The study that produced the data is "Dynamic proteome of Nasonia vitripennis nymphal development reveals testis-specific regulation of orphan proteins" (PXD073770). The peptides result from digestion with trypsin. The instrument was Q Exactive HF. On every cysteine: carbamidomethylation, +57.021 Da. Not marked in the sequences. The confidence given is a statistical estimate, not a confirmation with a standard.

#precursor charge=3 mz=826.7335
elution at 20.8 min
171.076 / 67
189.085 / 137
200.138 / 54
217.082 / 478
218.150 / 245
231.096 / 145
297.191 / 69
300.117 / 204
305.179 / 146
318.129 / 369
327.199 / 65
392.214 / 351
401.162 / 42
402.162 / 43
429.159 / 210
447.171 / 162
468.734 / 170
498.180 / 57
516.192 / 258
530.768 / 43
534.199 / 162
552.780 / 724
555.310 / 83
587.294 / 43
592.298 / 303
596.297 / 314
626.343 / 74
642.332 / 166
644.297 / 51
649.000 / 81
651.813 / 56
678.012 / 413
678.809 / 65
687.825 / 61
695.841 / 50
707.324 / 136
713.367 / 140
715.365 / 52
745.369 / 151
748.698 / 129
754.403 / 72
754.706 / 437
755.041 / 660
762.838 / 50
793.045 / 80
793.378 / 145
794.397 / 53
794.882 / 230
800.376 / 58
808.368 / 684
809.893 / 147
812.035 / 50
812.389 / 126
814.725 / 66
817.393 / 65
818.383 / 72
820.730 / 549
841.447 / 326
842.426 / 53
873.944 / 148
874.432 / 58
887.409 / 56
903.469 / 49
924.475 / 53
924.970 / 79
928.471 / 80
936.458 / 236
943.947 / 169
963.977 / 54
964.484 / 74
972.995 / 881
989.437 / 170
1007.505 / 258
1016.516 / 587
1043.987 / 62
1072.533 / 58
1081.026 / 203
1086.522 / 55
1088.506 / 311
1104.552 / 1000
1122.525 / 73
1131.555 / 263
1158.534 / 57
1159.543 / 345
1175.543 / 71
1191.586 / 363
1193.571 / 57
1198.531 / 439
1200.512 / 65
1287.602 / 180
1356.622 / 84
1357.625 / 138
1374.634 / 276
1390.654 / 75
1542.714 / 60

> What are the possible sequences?
TDTESPTKEVAQSPAKTDAESSAK [99%]

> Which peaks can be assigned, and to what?
- y_11, 1104.552
- y_19^2, 972.995
- y_11^2, 552.780
- y_8, 808.368
- y_22^3 13C, 755.041
- y_20^2, 1016.516
- prec-H2O^3, 820.730
- b_2, 217.082
- y_22^3, 754.706
- b_3, 318.129
- y_12, 1191.586
- y_4, 392.214
- b_11, 1159.543
- y_12^2, 596.297
- b_10, 1088.506
- y_6, 592.298
- b_13, 1374.634
- y_22^2, 1131.555
- y_10, 1007.505
- b_5-H2O, 516.192
- y_2, 218.150
- y_9, 936.458
- b_4-H2O, 429.159
- b_3-H2O, 300.117
- y_21^2, 1081.026
- b_12, 1287.602
- b_9, 989.437
- y_9^2, 468.734
- b_18^2, 943.947
- b_5, 534.199
- b_4, 447.171
- y_15^2, 745.369
- y_17^2, 873.944
- y_16^2, 809.893
- y_3, 305.179
- int TE, 231.096
- y_23^3 13C, 793.378
- b_13-NH3, 1357.625
- a_2, 189.085
- y_7, 707.324
- b_13-H2O, 1356.622
- int PTKEV, 555.310
- y_23^3, 793.045
- y_18^2 13C, 924.970
- y_14, 1390.654
- y_19-NH3^2, 964.484
- b_22-NH3^2, 1122.525
- int PAK, 297.191
- int PTK, 327.199
- b_13-H2O^2, 678.809
- b_20^2, 1043.987
- b_13^2, 687.825
- b_15, 1542.714
- y_21-NH3^2, 1072.533
- y_13-NH3^2, 651.813
- y_11-H2O, 1086.522
- y_19-H2O^2, 963.977
- y_2-H2O, 200.138
- y_18^2, 924.475
- b_12^2, 644.297
- y_14^2, 695.841
- y_12-H2O^2, 587.294